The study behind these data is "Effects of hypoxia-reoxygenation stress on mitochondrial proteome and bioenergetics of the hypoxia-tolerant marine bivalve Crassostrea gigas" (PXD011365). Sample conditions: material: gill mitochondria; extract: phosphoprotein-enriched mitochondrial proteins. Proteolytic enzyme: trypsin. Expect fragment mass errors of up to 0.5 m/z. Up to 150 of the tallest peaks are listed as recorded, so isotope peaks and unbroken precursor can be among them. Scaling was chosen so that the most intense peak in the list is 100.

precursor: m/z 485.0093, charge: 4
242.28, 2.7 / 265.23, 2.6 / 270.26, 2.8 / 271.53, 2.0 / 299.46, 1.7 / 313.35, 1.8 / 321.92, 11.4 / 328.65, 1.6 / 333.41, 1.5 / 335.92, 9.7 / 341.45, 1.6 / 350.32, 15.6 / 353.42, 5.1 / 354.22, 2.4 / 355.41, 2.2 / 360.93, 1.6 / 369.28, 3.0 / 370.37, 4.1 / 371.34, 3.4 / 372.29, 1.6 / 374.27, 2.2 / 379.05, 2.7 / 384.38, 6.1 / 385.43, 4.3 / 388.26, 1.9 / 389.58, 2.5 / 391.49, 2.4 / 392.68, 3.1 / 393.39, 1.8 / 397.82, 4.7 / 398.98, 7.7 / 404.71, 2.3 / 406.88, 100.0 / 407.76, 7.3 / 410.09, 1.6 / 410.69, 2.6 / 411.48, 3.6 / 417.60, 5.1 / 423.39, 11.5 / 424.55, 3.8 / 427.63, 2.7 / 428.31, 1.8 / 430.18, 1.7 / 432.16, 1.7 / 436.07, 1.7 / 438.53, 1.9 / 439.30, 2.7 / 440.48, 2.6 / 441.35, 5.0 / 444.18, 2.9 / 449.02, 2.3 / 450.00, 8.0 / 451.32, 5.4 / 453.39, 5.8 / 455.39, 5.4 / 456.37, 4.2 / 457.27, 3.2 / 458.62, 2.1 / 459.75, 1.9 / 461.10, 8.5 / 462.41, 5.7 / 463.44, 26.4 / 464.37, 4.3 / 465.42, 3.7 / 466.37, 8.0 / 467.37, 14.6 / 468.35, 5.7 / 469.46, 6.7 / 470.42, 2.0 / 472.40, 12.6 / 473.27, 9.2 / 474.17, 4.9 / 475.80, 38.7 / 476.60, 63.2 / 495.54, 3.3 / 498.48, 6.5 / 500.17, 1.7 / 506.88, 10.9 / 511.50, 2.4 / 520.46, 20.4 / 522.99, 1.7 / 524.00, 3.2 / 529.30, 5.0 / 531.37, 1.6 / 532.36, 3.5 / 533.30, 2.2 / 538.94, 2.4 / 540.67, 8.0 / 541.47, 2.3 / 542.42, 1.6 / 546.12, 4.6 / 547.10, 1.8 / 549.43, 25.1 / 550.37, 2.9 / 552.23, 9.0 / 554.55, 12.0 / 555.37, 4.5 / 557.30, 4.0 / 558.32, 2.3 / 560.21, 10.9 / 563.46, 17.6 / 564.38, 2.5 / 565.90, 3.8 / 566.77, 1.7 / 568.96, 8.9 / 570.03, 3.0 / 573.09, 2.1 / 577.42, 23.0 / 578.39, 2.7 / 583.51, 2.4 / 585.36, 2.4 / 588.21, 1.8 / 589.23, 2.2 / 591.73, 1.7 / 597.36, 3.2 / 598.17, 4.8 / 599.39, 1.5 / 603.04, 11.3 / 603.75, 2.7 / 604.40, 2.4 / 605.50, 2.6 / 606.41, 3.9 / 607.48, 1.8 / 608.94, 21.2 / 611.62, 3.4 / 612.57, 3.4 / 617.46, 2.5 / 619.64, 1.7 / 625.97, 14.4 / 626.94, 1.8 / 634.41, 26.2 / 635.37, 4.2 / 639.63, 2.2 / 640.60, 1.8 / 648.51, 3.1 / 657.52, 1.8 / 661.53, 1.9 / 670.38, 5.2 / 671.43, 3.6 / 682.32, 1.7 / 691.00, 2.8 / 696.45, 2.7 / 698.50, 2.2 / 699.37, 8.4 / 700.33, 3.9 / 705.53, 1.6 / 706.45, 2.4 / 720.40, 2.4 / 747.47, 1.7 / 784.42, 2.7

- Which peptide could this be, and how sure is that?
    IKEWLNNNILGLC(cam)GHR: 0.99

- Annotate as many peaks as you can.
  369.28 (y(3)), 321.92 (y(5)++), 699.37 (y(6)), 350.32 (y(6)++), 406.88 (y(7)++), 463.44 (y(8)++), 520.46 (y(9)++), 577.42 (y(10)++), 634.41 (y(11)++), 423.39 (y(11)+++), 461.10 (y(12)+++), 608.94 (y(15)+++), 242.28 (b(2)), 557.30 (b(4)), 670.38 (b(5)), 335.92 (b(5)++), 506.88 (b(8)++), 563.46 (b(9)++), 700.33 (y(6) M+1)

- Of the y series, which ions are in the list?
  y3, y5, y6, y7, y8, y9, y10, y11, y12 and y15.

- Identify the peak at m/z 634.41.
  That peak, m/z 634.41, is y(11)++: the last 11 residues (NNNILGLCGHR), charge 2+.